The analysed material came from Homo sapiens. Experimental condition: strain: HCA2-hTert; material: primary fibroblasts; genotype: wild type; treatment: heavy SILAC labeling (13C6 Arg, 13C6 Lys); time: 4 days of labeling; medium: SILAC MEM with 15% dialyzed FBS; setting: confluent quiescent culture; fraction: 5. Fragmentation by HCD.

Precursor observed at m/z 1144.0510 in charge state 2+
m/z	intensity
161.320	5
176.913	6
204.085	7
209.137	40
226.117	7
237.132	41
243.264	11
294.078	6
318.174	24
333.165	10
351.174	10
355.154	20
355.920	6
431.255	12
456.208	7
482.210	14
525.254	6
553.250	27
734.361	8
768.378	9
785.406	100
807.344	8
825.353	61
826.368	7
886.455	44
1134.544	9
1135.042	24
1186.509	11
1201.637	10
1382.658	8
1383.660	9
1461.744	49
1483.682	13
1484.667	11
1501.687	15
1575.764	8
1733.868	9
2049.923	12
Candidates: {"HVNMAGTNPYTTITPQEINGK selected as M+1": "fairly confident, 90%"}
PTMs: none
Elemental formula: C98H156N28O33S
Intensity explained: 86%
Protein match: Alpha-actinin-1 (ACTN1, P12814)
Protein positions: 583-603
Fragment annotation:
- a2, 209.14
- PQ internal, 226.12
- b2, 237.13
- y3, 318.17
- b3-18, 333.17
- b3, 351.17
- y4, 431.26
- b4, 482.21
- a5, 525.25
- b5, 553.25
- y7-17, 768.38
- y7, 785.41
- b8-18, 807.34
- b8, 825.35
- y8, 886.46
- prec-18^2, 1134.54
- prec-17^2, 1135.04
- b11, 1186.51
- y11, 1201.64
- b13-18, 1382.66
- b13-18 13C, 1383.66
- y13, 1461.74
- b14-18, 1483.68
- b14-17, 1484.67
- b14, 1501.69
- y14, 1575.76
- y16, 1733.87